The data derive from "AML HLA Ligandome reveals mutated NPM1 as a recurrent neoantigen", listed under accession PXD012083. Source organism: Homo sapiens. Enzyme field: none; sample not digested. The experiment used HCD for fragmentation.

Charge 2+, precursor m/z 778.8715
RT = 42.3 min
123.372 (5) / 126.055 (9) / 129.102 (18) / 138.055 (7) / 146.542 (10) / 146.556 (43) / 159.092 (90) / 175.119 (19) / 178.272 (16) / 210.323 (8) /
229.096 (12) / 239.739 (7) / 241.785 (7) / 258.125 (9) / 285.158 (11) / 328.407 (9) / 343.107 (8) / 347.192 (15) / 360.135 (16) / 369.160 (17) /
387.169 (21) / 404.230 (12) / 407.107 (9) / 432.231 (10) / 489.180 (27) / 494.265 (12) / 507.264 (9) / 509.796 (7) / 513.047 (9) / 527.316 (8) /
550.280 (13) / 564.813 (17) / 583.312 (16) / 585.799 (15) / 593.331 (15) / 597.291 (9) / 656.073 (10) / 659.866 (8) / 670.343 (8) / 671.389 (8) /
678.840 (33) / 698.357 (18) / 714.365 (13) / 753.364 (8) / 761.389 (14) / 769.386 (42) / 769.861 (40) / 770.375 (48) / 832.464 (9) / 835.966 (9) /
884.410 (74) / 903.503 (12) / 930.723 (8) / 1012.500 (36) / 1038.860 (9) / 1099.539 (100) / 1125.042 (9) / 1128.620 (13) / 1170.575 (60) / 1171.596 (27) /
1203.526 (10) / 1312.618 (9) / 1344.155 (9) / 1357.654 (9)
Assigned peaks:
ion	m/z
y1+ +R	175.119
y5+	597.291
y6+ +T	698.357
y7+ +A	769.386
y8+ +D	884.410
y9+ +K	1012.500
y10+ +S	1099.539
y10++	550.280
y11+ +A	1170.575
y11++	585.799
y12++ +W	678.840
b3+ +EAW	387.169
b3-H2O+	369.160
parent-H2O++	769.861
internal AW	258.125
imm(W)	159.092
Ranking:
- EAWASKDATYTSAR: 0.99
Modified residues: none; Formula: C67H101N19O24; Calculated mass: 1555.7267 Da; Mass error: +1.1 ppm; Backbone bonds with an ion: 9 of 13; Species: Homo sapiens; Precursor neutral mass: 1555.728 Da